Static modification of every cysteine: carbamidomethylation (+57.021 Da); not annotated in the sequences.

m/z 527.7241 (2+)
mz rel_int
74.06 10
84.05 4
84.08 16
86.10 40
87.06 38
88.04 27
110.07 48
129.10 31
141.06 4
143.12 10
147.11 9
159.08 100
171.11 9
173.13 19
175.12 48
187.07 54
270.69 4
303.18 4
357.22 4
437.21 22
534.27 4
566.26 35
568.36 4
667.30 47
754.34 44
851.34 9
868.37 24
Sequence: DANSTEFDR - firm, 99%
Molecular formula: C42H63N13O19; Theoretical neutral mass: 1053.4363 Da; Mass error: -2.5 ppm; Cleavages seen: 6 of 8; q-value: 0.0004; From protein: CTP synthase (pyrG, Q88MG1); Position in protein: 397-405; Protein's organism: Pseudomonas putida; Observed mass: 1053.434 Da
Fragment matches: y1 = 175.12, y3 = 437.21, y4 = 566.26, y5 = 667.30, y6 = 754.34, y7 = 868.37, b2 = 187.07, a1 = 88.04, a2 = 159.08, immonium T = 74.06, immonium E-H2O = 84.05, immonium N = 87.06

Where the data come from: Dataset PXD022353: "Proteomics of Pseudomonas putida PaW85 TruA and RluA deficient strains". Sample species: Pseudomonas putida KT2440. Experimental condition: strain: PaW85 (KT2440 isogenic); material: whole cells; genotype: wild type; medium: M9 glucose + casamino acids; time: mid-log phase. Cleaved with trypsin. Data were collected on LTQ Orbitrap XL.